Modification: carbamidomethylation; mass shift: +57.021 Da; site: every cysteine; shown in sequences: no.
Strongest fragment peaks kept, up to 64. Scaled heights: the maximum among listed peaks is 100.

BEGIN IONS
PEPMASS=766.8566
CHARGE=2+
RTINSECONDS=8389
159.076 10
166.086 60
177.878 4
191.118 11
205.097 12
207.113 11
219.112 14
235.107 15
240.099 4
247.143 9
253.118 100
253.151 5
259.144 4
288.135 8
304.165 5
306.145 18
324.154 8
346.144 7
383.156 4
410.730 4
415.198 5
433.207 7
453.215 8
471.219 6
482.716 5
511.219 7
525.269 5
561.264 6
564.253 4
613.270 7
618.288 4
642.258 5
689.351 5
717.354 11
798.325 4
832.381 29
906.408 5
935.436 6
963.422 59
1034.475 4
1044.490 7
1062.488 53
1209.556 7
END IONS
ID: FGVEQGVDMVFASF
Assignment confidence: 99%
Mods: none; Elemental formula: C71H101N15O21S; Share of listed intensity explained: 81%; Bond coverage: 12 of 13; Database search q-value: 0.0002; Peptide ends: one end was not made by the enzyme; Order not shown by the fragments: F1-G2
Interpreted peaks:
mz,ion
159.076,internal AS
166.086,y1
191.118,internal FA-CO
205.097,b2
219.112,internal FA
235.107,y2-H2O
247.143,internal VF
253.118,y2
304.165,b3
306.145,y3-H2O
324.154,y3
346.144,internal VDM
415.198,b4-H2O
433.207,b4
453.215,y4-H2O
471.219,y4
561.264,b5
618.288,b6
717.354,b7
832.381,b8
963.422,b9
1062.488,b10
1209.556,b11

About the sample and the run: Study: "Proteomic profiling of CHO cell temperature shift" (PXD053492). Species of origin: Cricetulus griseus. Proteins were cut into peptides with trypsin. Run on Orbitrap Eclipse, fragmented with HCD.